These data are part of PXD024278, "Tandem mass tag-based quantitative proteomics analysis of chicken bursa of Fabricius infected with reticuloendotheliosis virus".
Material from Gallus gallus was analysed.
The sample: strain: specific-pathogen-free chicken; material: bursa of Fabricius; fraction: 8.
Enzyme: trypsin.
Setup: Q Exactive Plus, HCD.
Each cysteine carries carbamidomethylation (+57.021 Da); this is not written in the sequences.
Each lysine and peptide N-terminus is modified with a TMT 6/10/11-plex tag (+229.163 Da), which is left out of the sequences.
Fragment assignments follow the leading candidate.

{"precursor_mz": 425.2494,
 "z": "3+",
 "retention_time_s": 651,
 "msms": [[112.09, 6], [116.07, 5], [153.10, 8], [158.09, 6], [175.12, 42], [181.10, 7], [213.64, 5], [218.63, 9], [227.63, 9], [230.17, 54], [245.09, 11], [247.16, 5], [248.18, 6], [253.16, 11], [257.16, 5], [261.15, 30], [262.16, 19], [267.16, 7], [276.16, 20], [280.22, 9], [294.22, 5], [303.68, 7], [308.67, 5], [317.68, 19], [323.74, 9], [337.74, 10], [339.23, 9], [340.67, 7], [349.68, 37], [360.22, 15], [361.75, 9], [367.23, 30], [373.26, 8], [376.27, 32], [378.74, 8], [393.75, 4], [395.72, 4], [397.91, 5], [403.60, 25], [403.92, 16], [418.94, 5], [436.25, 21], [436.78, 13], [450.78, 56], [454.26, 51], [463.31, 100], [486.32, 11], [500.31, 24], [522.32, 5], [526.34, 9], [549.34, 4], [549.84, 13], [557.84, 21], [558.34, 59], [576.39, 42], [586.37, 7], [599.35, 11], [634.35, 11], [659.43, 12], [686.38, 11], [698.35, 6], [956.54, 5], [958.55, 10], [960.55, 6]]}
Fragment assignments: 376.27 y1+, 463.31 y2+, 576.39 y3+, 367.23 b1+, 454.26 b2+, 227.63 b2++, 276.16 b3++, 698.35 b4+, 349.68 b4++, 659.43 y4-CH4SO+, 436.25 b2-H2O+, 218.63 b2-H2O++, 267.16 b3-H2O++, 634.35 b4-CH4SO+, 340.67 b4-H2O++, 339.23 a1+, 403.92 p-CH4SO+++, 230.17 whole tag
First choice: HSPM[Oxidation]ISK (confidence 0.99)
Chemical formula: C50[13C]8H98N12[15N]2O15S
Precursor error: -0.2 ppm
Bonds covered: 6 of 6
Measured neutral mass: 1272.726 Da
Stretches of unproven order: none